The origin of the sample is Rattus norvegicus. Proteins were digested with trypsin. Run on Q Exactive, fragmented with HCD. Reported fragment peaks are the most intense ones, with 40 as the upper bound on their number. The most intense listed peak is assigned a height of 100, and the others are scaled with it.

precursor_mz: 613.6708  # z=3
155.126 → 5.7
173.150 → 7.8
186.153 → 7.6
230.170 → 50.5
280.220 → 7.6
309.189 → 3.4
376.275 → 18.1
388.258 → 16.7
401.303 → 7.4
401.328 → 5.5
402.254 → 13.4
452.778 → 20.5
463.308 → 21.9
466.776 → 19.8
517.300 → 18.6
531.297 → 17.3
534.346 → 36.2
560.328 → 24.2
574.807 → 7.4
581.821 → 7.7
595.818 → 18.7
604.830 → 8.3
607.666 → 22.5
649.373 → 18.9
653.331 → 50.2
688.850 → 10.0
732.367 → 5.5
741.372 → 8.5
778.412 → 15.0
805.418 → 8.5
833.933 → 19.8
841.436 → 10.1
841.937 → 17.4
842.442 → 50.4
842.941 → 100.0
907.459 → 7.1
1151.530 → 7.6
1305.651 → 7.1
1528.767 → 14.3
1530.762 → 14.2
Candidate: (+229.16)-K(+229.16)SEEEEDASK(+229.16) (prob. 99%)
PTMs: a TMT 6/10/11-plex tag on the N-terminus, a TMT 6/10/11-plex tag on K1 and a TMT 6/10/11-plex tag on K10
Theoretical neutral mass: 1837.9878 Da
Precursor error: +1.5 ppm
Backbone bonds with an ion: 7 of 9
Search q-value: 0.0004
Protein: RNA 3'-terminal phosphate cyclase (Rtca, A0A8I6AF49)
Location: 340-349
Species: Rattus norvegicus
Order not shown by the fragments: K1-E3
Peak assignments:
230.170: whole tag
376.275: y1
402.254: b3++
463.308: y2
466.776: b4++
531.297: b5++
534.346: y3
595.818: b6++
607.666: parent-H2O+++
649.373: y4
653.331: b7++
688.850: b8++
732.367: b9++
778.412: y5
907.459: y6
1305.651: b7